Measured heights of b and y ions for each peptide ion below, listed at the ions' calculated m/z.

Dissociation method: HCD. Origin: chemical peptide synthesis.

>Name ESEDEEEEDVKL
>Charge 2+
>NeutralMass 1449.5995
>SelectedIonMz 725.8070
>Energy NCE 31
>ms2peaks
  132.102 / 80 y1
  217.082 / 280 b2
  260.197 / 999 y2
  346.124 / 40 b3
  359.265 / 300 y3
  461.151 / 60 b4
  474.292 / 240 y4
  590.194 / 60 b5
  603.335 / 220 y5
  719.237 / 50 b6
  732.377 / 410 y6
  848.279 / 30 b7
  861.420 / 460 y7
  990.463 / 260 y8
  1092.349 / 50 b9
  1105.490 / 400 y9
  1191.417 / 20 b10
  1234.532 / 180 y10
  1321.564 / 60 y11

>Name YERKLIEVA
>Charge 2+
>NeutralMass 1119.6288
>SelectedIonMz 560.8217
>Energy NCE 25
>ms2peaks
  189.123 / 120 y2
  293.113 / 40 b2
  318.166 / 40 y3
  402.242 / 40 b6^2
  414.769 / 50 y7^2
  431.250 / 10 y4
  449.214 / 10 b3
  466.764 / 310 b7^2
  516.298 / 999 b8^2
  577.309 / 20 b4
  690.393 / 40 b5
  803.477 / 130 b6
  932.520 / 120 b7

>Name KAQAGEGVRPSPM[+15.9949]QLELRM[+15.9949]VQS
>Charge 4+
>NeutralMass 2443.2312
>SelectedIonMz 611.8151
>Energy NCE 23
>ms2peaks
  106.050 / 209 y1
  234.108 / 116 y2
  393.547 / 46 b12^3
  442.559 / 209 b13^3
  449.249 / 46 b9^2
  485.245 / 372 b14^3
  496.266 / 23 y8^2
  522.940 / 279 b15^3
  541.291 / 163 b11^2
  565.954 / 70 b16^3
  585.299 / 70 b6
  636.313 / 70 y5
  655.683 / 46 b18^3
  663.335 / 325 b13^2
  704.694 / 209 b19^3
  727.364 / 651 b14^2
  737.717 / 999 b20^3
  749.397 / 116 y6
  780.403 / 743 b21^3
  783.906 / 116 b15^2
  848.428 / 93 b16^2
  878.440 / 209 y7
  991.524 / 46 y8

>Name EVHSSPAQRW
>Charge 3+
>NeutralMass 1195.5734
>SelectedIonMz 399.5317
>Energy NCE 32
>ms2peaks
  205.097 / 60 y1
  319.151 / 30 b6^2
  329.177 / 90 y5^2
  361.198 / 170 y2
  366.177 / 180 b3
  453.209 / 70 b4
  489.257 / 999 y3
  540.241 / 200 b5
  560.294 / 629 y4
  657.347 / 140 y5
  744.379 / 20 y6
  831.411 / 30 y7